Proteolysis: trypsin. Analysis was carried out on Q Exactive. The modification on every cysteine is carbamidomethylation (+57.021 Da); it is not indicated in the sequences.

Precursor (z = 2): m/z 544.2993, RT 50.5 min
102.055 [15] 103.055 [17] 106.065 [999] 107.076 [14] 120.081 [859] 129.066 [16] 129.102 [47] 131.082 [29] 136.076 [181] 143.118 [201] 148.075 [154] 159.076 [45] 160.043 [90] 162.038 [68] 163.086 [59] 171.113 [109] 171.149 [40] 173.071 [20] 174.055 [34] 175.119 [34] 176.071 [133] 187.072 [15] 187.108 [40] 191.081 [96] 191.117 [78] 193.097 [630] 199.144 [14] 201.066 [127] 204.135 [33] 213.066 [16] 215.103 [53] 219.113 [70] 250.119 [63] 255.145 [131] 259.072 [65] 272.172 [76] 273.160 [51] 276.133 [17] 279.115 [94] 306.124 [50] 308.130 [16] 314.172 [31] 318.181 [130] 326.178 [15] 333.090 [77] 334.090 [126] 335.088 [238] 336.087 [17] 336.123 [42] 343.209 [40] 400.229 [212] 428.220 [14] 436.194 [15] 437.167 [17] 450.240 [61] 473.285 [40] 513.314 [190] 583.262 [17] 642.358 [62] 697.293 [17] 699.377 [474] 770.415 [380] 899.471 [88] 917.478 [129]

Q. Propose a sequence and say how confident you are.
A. GLFAGEIGAPR (99%)

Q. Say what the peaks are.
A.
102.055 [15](imm(E)) 103.055 [17](none) 106.065 [999](none) 107.076 [14](none) 120.081 [859](imm(F)) 129.066 [16](internal AG) 129.102 [47](none) 131.082 [29](none) 136.076 [181](none) 143.118 [201](a2+) 148.075 [154](none) 159.076 [45](internal GE-CO) 160.043 [90](none) 162.038 [68](none) 163.086 [59](none) 171.113 [109](b2+) 171.149 [40](none) 173.071 [20](none) 174.055 [34](none) 175.119 [34](y1+) 176.071 [133](none) 187.072 [15](internal GE) 187.108 [40](none) 191.081 [96](none) 191.117 [78](internal FA-CO) 193.097 [630](none) 199.144 [14](none) 201.066 [127](none) 204.135 [33](none) 213.066 [16](none) 215.103 [53](none) 219.113 [70](internal FA) 250.119 [63](none) 255.145 [131](y2-NH3+) 259.072 [65](none) 272.172 [76](y2+) 273.160 [51](none) 276.133 [17](internal FAG) 279.115 [94](none) 306.124 [50](none) 308.130 [16](none) 314.172 [31](none) 318.181 [130](b3+) 326.178 [15](y3-NH3+) 333.090 [77](none) 334.090 [126](none) 335.088 [238](none) 336.087 [17](none) 336.123 [42](none) 343.209 [40](y3+) 400.229 [212](y4+) 428.220 [14](none) 436.194 [15](none) 437.167 [17](none) 450.240 [61](y9-H2O++) 473.285 [40](none) 513.314 [190](y5+) 583.262 [17](none) 642.358 [62](y6+) 697.293 [17](none) 699.377 [474](y7+) 770.415 [380](y8+) 899.471 [88](y9-H2O+) 917.478 [129](y9+)

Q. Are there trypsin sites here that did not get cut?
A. The peptide contains none.

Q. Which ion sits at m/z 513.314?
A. m/z 513.314 is identified as y5+, representing the last 5 residues (IGAPR), charge 1+.

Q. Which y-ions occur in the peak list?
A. y1, y2, y3, y4, y5, y6, y7, y8 and y9.

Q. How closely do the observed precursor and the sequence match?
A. The theoretical value, m/z 544.2984, yields a relative error of +1.7 ppm.